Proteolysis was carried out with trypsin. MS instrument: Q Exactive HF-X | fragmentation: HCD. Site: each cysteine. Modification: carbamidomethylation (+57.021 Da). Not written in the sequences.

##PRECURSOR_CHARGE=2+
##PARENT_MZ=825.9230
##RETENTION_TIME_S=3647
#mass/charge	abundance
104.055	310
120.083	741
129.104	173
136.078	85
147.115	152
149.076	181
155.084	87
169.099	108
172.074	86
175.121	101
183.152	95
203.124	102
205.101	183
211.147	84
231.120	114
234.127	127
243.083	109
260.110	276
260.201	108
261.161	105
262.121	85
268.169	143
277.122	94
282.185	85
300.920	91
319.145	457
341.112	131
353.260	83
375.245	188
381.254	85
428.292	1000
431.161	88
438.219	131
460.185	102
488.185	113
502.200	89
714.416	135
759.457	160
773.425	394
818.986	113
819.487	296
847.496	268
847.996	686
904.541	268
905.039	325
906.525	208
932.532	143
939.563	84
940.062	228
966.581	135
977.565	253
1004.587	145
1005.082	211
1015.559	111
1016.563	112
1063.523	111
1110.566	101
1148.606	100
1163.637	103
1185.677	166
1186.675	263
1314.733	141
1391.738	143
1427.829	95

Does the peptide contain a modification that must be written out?
None to report.

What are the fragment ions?
  104.055 immonium M
  120.083 immonium F
  129.104 y1-H2O
  147.115 y1
  243.083 b2-NH3
  260.110 b2
  260.201 y2
  282.185 int(IPA)
  428.292 y4
  759.457 y7
  906.525 y8
  977.565 y9
  1163.637 y10
  1391.738 y13

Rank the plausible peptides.
* MQNGGWAFSMIPAIK: confident

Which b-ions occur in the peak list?
b2.

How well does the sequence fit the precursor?
With a calculated m/z of 825.9102, the error comes to +15.5 ppm.